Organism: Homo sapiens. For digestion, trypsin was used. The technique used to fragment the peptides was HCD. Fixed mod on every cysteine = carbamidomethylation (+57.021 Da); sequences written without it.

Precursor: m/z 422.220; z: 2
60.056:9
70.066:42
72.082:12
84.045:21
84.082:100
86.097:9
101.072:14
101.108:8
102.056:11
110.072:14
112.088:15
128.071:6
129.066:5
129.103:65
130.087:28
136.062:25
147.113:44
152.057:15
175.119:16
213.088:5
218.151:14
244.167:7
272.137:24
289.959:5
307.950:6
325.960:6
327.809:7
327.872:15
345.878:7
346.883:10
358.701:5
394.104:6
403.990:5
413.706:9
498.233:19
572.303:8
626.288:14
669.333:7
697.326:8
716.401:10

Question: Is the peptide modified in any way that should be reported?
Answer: No, none.

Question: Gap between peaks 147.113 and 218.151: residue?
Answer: A gap of 71.038 fits alanine (A), residue mass 71.037.

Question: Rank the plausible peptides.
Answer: RDPEQAK (90%)

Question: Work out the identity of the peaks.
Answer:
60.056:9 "n/a"
70.066:42 "immonium P"
72.082:12 "n/a"
84.045:21 "immonium E-H2O"
84.082:100 "immonium K-NH3"
86.097:9 "n/a"
101.072:14 "immonium Q"
101.108:8 "immonium K"
102.056:11 "immonium E"
110.072:14 "n/a"
112.088:15 "immonium R-NH3"
128.071:6 "n/a"
129.066:5 "n/a"
129.103:65 "y1-H2O"
130.087:28 "y1-NH3"
136.062:25 "n/a"
147.113:44 "y1"
152.057:15 "n/a"
175.119:16 "n/a"
213.088:5 "n/a"
218.151:14 "y2"
244.167:7 "n/a"
272.137:24 "b2"
289.959:5 "n/a"
307.950:6 "n/a"
325.960:6 "n/a"
327.809:7 "n/a"
327.872:15 "n/a"
345.878:7 "n/a"
346.883:10 "n/a"
358.701:5 "n/a"
394.104:6 "n/a"
403.990:5 "n/a"
413.706:9 "parent-NH3^2"
498.233:19 "b4"
572.303:8 "y5"
626.288:14 "b5"
669.333:7 "a6"
697.326:8 "b6"
716.401:10 "n/a"